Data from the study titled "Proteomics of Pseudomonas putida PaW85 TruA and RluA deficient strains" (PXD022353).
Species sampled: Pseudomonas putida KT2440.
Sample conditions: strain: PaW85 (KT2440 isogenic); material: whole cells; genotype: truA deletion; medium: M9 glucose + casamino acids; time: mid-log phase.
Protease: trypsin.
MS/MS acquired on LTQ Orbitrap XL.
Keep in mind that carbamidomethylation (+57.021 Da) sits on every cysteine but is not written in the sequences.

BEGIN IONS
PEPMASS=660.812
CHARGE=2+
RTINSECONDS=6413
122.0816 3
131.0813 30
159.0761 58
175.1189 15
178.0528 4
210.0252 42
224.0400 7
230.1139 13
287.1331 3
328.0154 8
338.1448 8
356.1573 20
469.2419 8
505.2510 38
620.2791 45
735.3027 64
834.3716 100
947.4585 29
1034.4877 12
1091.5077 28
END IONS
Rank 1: SAAGSIVDN(+0.98)GSWR (confidence 99%)
Modified residues: deamidation on N9; Molecular formula: C55H85N17O21; Calculated mass: 1319.6106 Da; Backbone bonds with an ion: 9 of 12; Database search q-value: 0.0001; Source protein: Soluble pyridine nucleotide transhydrogenase (sthA, Q88KY8); Position in protein: 327-339; Taxon: Pseudomonas putida; Neutral mass: 1319.609 Da; Stretches of unproven order: S1-A2, G10-W12
Interpreted peaks:
  131.0813 a2
  159.0761 b2
  175.1189 y1
  230.1139 b3
  287.1331 b4
  356.1573 b5-H2O
  469.2419 b6-H2O
  505.2510 y4
  620.2791 y5
  735.3027 y6
  834.3716 y7
  947.4585 y8
  1034.4877 y9
  1091.5077 y10